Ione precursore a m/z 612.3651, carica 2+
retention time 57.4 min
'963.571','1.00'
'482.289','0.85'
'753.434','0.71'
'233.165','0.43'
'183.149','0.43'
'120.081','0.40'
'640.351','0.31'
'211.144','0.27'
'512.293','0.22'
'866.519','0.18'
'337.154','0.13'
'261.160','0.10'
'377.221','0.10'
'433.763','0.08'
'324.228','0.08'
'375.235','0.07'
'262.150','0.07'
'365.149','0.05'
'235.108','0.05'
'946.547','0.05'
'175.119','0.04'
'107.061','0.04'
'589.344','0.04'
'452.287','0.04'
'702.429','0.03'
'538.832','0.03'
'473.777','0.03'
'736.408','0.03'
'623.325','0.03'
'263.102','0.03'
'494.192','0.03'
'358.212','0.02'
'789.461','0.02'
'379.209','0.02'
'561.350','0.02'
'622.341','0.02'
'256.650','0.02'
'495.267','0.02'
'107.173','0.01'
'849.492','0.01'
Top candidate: FLPILQHISR
Certainty: almost certain, 99%
Alternative assignments: none
Modified residues: none | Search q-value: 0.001 | Protein: Myosin light chain 4 (MYL4, P12829) | Position in protein: 116-125 | Residues whose order the peaks leave open: none
Explained peaks:
| m/z | ion |
|---|---|
| 120.081 | imm(F) |
| 175.119 | y1 |
| 183.149 | internal LP-CO |
| 211.144 | internal LP |
| 233.165 | a2 |
| 261.160 | b2 |
| 262.150 | y2 |
| 324.228 | internal LPI |
| 358.212 | b3 |
| 375.235 | y3 |
| 377.221 | y6++ |
| 379.209 | internal LQH |
| 433.763 | y7++ |
| 452.287 | internal PILQ |
| 473.777 | y8-NH3++ |
| 482.289 | y8++ |
| 495.267 | y4-NH3 |
| 512.293 | y4 |
| 538.832 | y9++ |
| 589.344 | internal PILQH |
| 622.341 | y5-H2O |
| 623.325 | y5-NH3 |
| 640.351 | y5 |
| 702.429 | internal PILQHI |
| 736.408 | y6-NH3 |
| 753.434 | y6 |
| 849.492 | b7 |
| 866.519 | y7 |
| 946.547 | y8-NH3 |
| 963.571 | y8 |

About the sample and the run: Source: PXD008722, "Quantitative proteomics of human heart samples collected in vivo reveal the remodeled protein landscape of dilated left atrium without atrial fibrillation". The analysed material came from Homo sapiens. Sample details: material: right atrium biopsy; clinical group: mitral valve regurgitation; fraction: 6. Digestion was done with trypsin. The instrument in this experiment was Q Exactive; ions were fragmented by HCD.